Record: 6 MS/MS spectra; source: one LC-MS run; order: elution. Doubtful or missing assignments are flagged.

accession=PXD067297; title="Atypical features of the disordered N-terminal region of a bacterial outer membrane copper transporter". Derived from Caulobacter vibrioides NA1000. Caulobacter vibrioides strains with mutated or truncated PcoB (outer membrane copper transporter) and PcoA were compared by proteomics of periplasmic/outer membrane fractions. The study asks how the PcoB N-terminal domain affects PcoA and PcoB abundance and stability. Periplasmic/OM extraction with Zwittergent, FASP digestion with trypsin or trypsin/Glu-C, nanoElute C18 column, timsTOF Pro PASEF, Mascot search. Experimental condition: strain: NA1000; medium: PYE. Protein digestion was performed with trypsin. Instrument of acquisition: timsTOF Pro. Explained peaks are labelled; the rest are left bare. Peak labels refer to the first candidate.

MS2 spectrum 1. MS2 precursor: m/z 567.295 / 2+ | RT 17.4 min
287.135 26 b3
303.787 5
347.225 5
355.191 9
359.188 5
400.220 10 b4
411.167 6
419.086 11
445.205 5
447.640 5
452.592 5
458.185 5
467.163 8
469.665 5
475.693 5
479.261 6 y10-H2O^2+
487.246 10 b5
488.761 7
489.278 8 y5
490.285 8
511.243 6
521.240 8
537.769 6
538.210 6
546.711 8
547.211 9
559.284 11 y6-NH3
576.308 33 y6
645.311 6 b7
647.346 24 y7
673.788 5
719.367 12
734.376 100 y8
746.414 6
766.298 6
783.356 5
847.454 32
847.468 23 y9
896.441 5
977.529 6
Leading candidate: SAQLSASATAAR
ID confidence: highly likely
Modifications: none; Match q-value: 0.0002; Protein: PAS-family motility and cell cycle regulatory protein MopJ (mopJ, A0A0H3C6X2)

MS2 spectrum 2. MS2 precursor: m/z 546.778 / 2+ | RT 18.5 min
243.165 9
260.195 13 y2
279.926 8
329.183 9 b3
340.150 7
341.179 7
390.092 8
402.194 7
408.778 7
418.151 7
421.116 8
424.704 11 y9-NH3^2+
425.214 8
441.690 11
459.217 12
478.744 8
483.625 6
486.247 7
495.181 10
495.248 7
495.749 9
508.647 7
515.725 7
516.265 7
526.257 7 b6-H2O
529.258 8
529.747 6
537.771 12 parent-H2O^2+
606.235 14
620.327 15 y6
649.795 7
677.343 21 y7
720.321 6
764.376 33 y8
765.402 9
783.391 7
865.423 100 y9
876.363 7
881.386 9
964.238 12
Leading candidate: NITSGASSDIK
ID confidence: almost certain
Modifications: none; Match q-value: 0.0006; Protein: ATP-dependent zinc metalloprotease FtsH (ftsH, B8H444)

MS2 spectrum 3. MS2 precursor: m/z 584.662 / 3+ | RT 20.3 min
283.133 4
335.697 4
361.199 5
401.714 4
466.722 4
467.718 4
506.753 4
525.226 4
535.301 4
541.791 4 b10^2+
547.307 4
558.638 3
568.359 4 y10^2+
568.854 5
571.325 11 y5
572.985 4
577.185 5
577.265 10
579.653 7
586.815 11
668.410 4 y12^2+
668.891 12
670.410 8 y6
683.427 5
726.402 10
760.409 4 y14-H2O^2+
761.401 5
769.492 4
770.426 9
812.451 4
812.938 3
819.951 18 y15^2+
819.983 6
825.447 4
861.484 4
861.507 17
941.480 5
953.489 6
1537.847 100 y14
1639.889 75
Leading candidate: ITSDAQ(+0.98)RPVLVGNKPR
ID confidence: about even

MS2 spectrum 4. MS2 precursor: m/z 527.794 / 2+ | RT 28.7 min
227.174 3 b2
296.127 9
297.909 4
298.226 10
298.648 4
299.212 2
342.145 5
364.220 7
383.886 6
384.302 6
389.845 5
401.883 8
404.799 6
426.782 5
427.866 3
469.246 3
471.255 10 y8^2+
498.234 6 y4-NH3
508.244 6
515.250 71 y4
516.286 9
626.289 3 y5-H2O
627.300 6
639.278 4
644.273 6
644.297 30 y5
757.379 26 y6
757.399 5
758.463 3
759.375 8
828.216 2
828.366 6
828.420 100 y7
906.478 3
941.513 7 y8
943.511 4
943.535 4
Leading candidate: LLALEPNER
ID confidence: almost certain
Modifications: none; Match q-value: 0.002; Protein: ATP-dependent transporter SufC (sufC, A0A0H3C8K7)

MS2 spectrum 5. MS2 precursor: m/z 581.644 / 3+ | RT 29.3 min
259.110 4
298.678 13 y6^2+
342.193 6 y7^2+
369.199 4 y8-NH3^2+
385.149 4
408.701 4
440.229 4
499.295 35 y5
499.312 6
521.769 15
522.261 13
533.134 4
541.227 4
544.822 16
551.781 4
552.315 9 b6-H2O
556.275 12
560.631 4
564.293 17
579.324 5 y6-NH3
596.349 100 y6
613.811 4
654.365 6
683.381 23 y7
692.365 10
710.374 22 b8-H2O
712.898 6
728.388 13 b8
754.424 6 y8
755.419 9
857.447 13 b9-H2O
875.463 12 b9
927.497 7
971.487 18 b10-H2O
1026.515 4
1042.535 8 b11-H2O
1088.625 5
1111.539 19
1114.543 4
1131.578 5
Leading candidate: LATGNLTGFNASPPVAGR
ID confidence: highly likely
Modifications: none; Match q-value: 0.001; Protein: TonB-dependent receptor (CCNA_02910, A0A0H3CBS1)

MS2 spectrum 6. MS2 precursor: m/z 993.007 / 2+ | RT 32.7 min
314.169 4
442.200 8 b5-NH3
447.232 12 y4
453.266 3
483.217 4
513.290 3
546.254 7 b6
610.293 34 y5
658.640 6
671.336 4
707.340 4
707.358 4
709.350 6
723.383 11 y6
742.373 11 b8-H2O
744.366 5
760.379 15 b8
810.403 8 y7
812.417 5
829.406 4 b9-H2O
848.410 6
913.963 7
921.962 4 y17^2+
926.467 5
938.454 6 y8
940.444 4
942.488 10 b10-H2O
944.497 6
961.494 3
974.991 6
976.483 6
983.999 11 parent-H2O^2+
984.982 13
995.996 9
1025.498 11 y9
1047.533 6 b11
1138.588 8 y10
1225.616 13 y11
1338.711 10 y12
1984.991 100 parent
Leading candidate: AASQTSTLSLSQSLYTNGR
ID confidence: highly likely
Modifications: none; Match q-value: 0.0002; Protein: Type I secretion outer membrane protein RsaFa (rsaFa, A0A0H3C731)